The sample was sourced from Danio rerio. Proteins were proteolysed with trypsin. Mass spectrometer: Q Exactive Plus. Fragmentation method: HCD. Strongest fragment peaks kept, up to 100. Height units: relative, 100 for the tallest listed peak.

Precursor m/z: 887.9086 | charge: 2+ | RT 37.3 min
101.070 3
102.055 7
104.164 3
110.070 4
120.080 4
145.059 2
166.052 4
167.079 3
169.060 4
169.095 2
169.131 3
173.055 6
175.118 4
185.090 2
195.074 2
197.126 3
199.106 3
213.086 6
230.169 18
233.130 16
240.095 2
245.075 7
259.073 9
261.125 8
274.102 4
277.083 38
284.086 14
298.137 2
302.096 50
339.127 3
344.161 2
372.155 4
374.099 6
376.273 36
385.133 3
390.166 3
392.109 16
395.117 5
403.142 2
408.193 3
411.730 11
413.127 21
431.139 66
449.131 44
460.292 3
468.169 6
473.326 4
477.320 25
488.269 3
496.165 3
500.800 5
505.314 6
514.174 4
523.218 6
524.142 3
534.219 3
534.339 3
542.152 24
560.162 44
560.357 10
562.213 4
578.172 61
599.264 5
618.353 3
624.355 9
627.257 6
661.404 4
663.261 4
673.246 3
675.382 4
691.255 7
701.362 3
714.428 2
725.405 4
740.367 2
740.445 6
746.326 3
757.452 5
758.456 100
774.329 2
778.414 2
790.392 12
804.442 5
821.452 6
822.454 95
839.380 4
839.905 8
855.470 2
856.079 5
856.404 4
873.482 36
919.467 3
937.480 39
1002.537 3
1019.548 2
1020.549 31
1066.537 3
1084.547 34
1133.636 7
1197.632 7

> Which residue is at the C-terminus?
It is lysine (K).

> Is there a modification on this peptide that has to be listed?
Yes - acetylation on the N-terminus, oxidation on M5, oxidation on M11 and a TMT 6/10/11-plex tag on K13.

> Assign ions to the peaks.
376.27 [y1 +K[+229.1629]], 477.32 [y2 +T], 624.36 [y3 +M[+15.9949]], 725.41 [y4 +T], 822.45 [y5 +P], 937.48 [y6 +D], 1084.55 [y7 +F], 1197.63 [y8 +I], 302.10 [b3 +[+42.0106]-SGD], 431.14 [b4 +E], 578.17 [b5 +M[+15.9949]], 691.26 [b6 +I], 460.29 [y2-NH3], 560.36 [y3-CH4SO], 661.40 [y4-CH4SO], 758.46 [y5-CH4SO], 804.44 [y5-H2O], 873.48 [y6-CH4SO], 919.47 [y6-H2O], 1020.55 [y7-CH4SO], 1066.54 [y7-H2O], 1133.64 [y8-CH4SO], 169.06 [b2-H2O], 284.09 [b3-H2O], 413.13 [b4-H2O], 514.17 [b5-CH4SO], 560.16 [b5-H2O], 627.26 [b6-CH4SO], 673.25 [b6-H2O], 774.33 [b7-CH4SO], 102.06 [a1], 274.10 [a3], 403.14 [a4], 663.26 [a6], 145.06 [internal-GD-CO], 173.06 [internal-GD], 185.09 [internal-DP-CO], 199.11 [internal-PT], 213.09 [internal-DP], 233.13 [internal-M[+15.9949]I-CO], 245.08 [internal-DE], 259.07 [internal-EM[+15.9949]-H2O], 261.13 [internal-M[+15.9949]I], 277.08 [internal-EM[+15.9949]], 372.16 [internal-EM[+15.9949]I-H2O], 374.10 [internal-DEM[+15.9949]-H2O], 390.17 [internal-EM[+15.9949]I], 392.11 [internal-DEM[+15.9949]], 408.19 [internal-M[+15.9949]IF], 449.13 [internal-GDEM[+15.9949]], 523.22 [internal-M[+15.9949]IFD], 120.08 [immonium F], 230.17 [whole tag]

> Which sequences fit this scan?
[+42.0106]-SGDEM[+15.9949]IFDPTM[+15.9949]TK[+229.1629] (0.99)

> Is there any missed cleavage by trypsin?
Zero missed sites.

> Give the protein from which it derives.
Eukaryotic translation initiation factor 2 subunit 2 (eif2s2, Q6NY78), residues 2 to 14.

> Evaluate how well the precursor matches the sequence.
With a calculated m/z of 887.9075, the error comes to +1.3 ppm.

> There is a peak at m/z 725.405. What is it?
Ion: y4. m/z: 725.405. Corresponds to the last 4 residues (TMTK), charge 1+.